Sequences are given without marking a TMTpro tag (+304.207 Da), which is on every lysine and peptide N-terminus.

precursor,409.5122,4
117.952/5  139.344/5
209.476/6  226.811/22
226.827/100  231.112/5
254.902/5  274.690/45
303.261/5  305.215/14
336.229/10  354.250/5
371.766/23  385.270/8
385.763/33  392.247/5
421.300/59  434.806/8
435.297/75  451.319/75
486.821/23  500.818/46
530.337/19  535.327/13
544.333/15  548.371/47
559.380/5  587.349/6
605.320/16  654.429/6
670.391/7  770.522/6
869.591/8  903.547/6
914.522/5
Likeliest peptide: RPLVVMSPK (confidence 0.99)
Chemical formula: C62[13C]14H133N15[15N]4O17S
Calculated mass: 1634.0199 Da
Precursor mass error: -0.1 ppm
Bond coverage: 6 of 8
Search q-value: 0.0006
Observed mass: 1634.020 Da
Fragment ions:
y2^2: 274.69
intact tag: 305.22
b3^2: 336.23
b4^2: 385.76
b5^2: 435.30
y1: 451.32
b6^2: 500.82
b7-H2O^2: 535.33
b7^2: 544.33
y2: 548.37
b3-NH3: 654.43
b4: 770.52
b5: 869.59

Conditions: Enzyme: trypsin. Recorded on Orbitrap Fusion Lumos.